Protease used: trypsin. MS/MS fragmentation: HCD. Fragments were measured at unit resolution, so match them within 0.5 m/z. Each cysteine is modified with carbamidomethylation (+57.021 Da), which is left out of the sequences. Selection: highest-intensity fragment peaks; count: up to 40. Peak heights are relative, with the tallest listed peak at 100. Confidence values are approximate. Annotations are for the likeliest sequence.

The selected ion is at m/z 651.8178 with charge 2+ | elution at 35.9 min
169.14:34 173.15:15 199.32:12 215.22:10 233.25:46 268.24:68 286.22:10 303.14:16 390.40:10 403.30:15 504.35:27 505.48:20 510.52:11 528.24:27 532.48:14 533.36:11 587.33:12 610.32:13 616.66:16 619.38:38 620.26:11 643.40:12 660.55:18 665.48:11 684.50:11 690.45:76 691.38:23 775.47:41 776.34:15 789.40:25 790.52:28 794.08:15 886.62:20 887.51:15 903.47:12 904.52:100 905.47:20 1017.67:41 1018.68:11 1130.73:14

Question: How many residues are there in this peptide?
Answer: 12 amino acid residues.

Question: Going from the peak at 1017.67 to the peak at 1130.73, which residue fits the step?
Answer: The spacing of 113.06 matches leucine or isoleucine (L/I), whose residue mass is 113.08.

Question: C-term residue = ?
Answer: Arginine (R).

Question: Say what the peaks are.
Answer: [(904.52, "y8"), (268.24, "b3-18"), (775.47, "y7"), (1017.67, "y9"), (528.24, "b5"), (905.47, "y8 isotope"), (660.55, "y6"), (616.66, "y11^2+"), (776.34, "y7 isotope"), (173.15, "b2"), (403.30, "y4"), (532.48, "y5"), (1130.73, "y10"), (510.52, "b5-18"), (1018.68, "y9 isotope"), (215.22, "y2-17"), (286.22, "b3")]

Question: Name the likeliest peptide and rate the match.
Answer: ATLIEDQENGGR
ID confidence: 0.99

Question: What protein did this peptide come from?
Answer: Transcription elongation factor GreA (DR_1970, Q9RSZ9), residues 74 to 85.